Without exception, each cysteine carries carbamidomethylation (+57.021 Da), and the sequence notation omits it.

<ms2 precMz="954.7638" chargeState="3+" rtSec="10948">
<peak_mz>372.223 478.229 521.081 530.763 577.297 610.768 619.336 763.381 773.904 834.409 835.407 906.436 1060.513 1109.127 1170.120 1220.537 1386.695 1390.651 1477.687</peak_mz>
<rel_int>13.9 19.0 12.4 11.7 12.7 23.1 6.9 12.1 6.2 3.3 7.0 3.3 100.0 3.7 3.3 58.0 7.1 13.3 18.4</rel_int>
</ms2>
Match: TDKSQQFASDNYSGICPEAWVAMEK - highly likely
Mods: only the fixed ones
Chemical formula: C123H184N32O43S2
Mass error: +2.1 ppm
Matched intensity: 84%
Cleavages seen: 10 of 24
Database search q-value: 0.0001
From protein: L-threonine aldolase (ltaE, Q88R13)
Organism: Pseudomonas putida
Neutral mass: 2861.270 Da
Matched peaks: 1060.51 (y9), 1220.54 (y10), 610.77 (y10 2+), 478.23 (y4), 1477.69 (y13), 1390.65 (y12), 577.30 (y5), 763.38 (y6), 530.76 (y9 2+), 835.41 (b7), 834.41 (y7), 906.44 (b8)

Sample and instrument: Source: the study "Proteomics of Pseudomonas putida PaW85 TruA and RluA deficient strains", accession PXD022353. The sample originates from Pseudomonas putida KT2440. Digest: trypsin. Spectrometer: LTQ Orbitrap XL.